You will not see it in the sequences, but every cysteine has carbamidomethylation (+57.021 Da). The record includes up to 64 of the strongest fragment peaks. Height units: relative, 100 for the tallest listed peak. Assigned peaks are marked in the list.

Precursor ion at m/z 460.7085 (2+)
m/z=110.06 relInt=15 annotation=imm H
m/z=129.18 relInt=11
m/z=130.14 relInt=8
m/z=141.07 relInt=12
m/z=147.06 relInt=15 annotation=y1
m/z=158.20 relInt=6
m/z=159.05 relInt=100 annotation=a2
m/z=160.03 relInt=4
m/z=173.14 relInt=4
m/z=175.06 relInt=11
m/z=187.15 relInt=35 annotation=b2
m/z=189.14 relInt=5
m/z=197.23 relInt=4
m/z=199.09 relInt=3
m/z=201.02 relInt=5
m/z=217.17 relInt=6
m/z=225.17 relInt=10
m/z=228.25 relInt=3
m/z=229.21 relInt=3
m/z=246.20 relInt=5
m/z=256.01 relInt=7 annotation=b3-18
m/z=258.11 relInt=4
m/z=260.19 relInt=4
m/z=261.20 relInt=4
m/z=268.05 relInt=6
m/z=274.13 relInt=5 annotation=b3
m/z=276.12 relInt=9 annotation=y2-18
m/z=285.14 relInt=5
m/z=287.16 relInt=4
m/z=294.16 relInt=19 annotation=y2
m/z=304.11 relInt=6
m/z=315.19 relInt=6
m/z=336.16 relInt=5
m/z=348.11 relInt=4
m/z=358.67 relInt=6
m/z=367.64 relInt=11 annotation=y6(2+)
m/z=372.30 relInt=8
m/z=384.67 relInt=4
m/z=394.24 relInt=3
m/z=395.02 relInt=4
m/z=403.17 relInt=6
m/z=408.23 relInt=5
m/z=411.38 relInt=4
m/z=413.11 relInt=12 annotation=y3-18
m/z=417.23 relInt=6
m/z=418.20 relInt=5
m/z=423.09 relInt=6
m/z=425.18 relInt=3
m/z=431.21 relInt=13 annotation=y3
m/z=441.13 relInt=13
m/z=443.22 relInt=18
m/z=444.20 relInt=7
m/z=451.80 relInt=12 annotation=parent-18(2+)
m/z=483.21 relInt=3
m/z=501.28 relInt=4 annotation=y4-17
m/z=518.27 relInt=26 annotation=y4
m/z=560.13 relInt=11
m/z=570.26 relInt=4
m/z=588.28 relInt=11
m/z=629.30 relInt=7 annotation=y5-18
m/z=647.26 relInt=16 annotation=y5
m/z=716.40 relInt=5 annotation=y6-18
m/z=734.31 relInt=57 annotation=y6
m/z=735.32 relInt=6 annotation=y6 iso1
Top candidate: DASESHFK
Assignment confidence: firm, 99%
PTMs: none; Chemical formula: C39H57N11O15; Monoisotopic mass: 919.4036 Da; Residues the ladder does not order: D1-A2

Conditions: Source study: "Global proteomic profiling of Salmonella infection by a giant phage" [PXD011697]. The biological source of the sample is Salmonella phage SPN3US. The sample: material: cells; medium: M9CA medium with glucose. Proteins were cut into peptides with trypsin. Analysis was carried out on Orbitrap Fusion Lumos. The fragment scans are low resolution (about ±0.5 m/z).